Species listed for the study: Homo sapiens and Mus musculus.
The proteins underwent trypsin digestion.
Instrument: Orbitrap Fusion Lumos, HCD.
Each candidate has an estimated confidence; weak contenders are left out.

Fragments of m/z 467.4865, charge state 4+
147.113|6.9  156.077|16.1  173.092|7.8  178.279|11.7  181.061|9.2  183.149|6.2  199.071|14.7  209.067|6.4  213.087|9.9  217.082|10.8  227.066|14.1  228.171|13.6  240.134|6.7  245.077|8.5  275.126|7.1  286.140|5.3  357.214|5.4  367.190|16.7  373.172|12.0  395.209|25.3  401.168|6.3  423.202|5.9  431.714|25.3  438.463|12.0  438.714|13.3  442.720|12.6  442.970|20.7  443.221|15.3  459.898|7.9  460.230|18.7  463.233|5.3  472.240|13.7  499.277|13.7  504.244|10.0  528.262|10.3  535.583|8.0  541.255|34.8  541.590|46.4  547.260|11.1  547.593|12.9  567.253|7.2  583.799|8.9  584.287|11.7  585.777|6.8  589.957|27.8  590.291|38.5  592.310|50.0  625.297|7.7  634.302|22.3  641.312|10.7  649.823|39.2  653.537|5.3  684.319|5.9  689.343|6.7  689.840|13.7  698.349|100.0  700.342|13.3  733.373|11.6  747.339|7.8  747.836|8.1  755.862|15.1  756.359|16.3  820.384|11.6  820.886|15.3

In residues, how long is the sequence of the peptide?
Length: 16 residues.

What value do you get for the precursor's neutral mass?
That works out to 1865.917 Da: (m/z − 1.00728) × 4.

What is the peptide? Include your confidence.
* VKEDPDGEHARRAMQK 0.99

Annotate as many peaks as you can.
y1: 147.11
int(DP): 213.09
int(ED-CO): 217.08
int(ED-H2O): 227.07
b2: 228.17
int(ED): 245.08
b3: 357.21
int(KED): 373.17
y10^3: 395.21
y15^4: 442.72
y15^4 13C: 442.97
y15^4 13C2: 443.22
p-NH3^4: 463.23
b4: 472.24
y8^2: 499.28
y13^3: 504.24
y14^3: 547.26
y14^3 13C: 547.59
y10-NH3^2: 583.80
y15^3: 589.96
y15^3 13C: 590.29
y10^2: 592.31
y11-NH3^2: 641.31
y11^2: 649.82
b6: 684.32
y12-H2O^2: 689.34
y12-NH3^2: 689.84
y12^2: 698.35
y13^2: 755.86
y13^2 13C: 756.36
y14^2: 820.38
y14^2 13C: 820.89